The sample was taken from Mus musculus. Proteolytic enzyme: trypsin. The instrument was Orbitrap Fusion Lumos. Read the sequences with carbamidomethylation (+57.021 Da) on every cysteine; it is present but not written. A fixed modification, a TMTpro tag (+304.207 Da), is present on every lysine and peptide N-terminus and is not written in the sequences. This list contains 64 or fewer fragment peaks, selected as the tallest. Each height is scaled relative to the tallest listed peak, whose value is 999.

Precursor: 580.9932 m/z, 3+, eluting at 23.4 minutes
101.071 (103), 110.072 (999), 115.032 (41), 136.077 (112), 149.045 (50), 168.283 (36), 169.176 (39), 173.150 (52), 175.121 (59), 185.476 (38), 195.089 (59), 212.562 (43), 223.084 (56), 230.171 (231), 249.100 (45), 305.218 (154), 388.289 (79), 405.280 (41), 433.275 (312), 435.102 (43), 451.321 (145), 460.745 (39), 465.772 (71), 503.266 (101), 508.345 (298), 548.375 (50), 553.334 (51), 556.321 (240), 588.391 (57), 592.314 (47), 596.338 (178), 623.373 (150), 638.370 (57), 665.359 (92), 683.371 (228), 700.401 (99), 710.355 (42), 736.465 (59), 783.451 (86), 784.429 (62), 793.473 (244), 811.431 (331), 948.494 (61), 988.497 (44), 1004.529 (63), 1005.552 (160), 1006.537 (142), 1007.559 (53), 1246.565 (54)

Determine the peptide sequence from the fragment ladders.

Precursor record: m/z 580.9932 | charge 3+ | neutral mass 1739.958 Da.

y fragments, read from the C-terminus, starting with one water and one proton (19.018):
y1 451.321: +432.303 = K(+304.21)
y2 508.345: +57.024 = G
y3 623.373: +115.028 = D
y4 736.465: +113.092 = L/I
y5 793.473: +57.008 = G
Final y -> MH+: 947.49 = a gap of unknown composition

b series, N-terminal end first, starting from the mass of a proton (1.007):
b1 433.275: +432.268 = Q with the terminal +304.21
b2 596.338: +163.063 = Y
b3 683.371: +87.033 = S
b4 811.431: +128.060 = Q
b5 948.494: +137.063 = H

The peptide matched here is QYSQHGLDGK; its mass is calculated as 1739.945 Da. These steps cannot tell L from I.

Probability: 99%
Fragment matches:
| m/z | ion |
|---|---|
| 101.071 | Q immonium |
| 110.072 | H immonium |
| 136.077 | Y immonium |
| 195.089 | int. HG |
| 305.218 | intact tag |
| 405.280 | a1 |
| 433.275 | b1 |
| 451.321 | y1 |
| 465.772 | y6++ |
| 503.266 | b6++ |
| 508.345 | y2 |
| 596.338 | b2 |
| 623.373 | y3 |
| 665.359 | b3-H2O |
| 683.371 | b3 |
| 736.465 | y4 |
| 793.473 | y5 |
| 811.431 | b4 |
| 948.494 | b5 |
| 988.497 | b6-NH3 |